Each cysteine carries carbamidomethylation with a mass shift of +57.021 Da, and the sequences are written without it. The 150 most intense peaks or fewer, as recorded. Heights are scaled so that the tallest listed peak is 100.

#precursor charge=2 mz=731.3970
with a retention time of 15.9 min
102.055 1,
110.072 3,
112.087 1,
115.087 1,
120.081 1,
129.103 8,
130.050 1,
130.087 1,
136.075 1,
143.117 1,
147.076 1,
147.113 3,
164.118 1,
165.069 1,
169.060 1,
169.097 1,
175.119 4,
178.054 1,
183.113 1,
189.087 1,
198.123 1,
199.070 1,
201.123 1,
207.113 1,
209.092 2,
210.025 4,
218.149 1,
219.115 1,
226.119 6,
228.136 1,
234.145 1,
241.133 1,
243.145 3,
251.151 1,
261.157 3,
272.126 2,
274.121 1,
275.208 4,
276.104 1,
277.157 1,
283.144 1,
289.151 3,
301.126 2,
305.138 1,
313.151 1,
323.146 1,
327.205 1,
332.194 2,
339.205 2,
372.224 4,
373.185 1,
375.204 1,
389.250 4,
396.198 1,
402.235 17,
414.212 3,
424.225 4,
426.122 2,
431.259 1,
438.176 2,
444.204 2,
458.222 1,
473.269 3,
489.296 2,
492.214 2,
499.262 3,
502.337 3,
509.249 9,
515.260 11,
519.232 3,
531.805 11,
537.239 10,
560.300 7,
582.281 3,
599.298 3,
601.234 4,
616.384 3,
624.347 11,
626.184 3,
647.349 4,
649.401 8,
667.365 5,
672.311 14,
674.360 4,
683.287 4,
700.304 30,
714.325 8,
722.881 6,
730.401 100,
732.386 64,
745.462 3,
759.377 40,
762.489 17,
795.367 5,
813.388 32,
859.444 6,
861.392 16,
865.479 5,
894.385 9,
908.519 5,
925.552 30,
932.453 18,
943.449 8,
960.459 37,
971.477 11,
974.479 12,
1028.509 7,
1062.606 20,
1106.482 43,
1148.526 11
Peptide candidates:
- VDGQHYLFLNKK - 99%
Calculated mass: 1460.7776 Da; Mass error: +1.3 ppm; Explained intensity: 39%; Measured neutral mass: 1460.779 Da; Order not shown by the fragments: V1-D2
Ions assigned: 960.46 = b8 | 813.39 = b7 | 925.55 = y7 | 700.30 = b6 | 1062.61 = y8 | 762.49 = y6 | 672.31 = a6 | 624.35 = y10++ | 531.81 = y8++ | 537.24 = b5 | 509.25 = a5 | 649.40 = y5 | 129.10 = y1-H2O | 722.88 = precursor-NH3++ | 795.37 = b7-H2O | 908.52 = y7-NH3 | 683.29 = b6-NH3 | 389.25 = y3 | 424.23 = int(YLF) | 372.22 = y3-NH3 | 275.21 = y2 | 519.23 = b5-H2O | 745.46 = y6-NH3 | 147.11 = y1 | 243.15 = int(NK) | 502.34 = y4 | 414.21 = int(HYL) | 110.07 = immonium H | 261.16 = int(LF) | 272.13 = b3 | 438.18 = int(DGQH) | 130.09 = y1-NH3 | 323.15 = int(GQH) | 277.16 = int(YL) | 375.20 = int(FLN) | 136.08 = immonium Y | 120.08 = immonium F | 228.14 = int(LN)

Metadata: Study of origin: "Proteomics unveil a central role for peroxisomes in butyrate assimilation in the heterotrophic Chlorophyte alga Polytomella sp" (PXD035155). Material from Polytomella sp. SAG 198.80 was analysed. Experimental condition: strain: SAG 198.80; material: cells; medium: HBP medium with butyrate (1 gC/L); time: exponential growth phase. The protease here was trypsin. For these measurements the instrument was Q Exactive HF.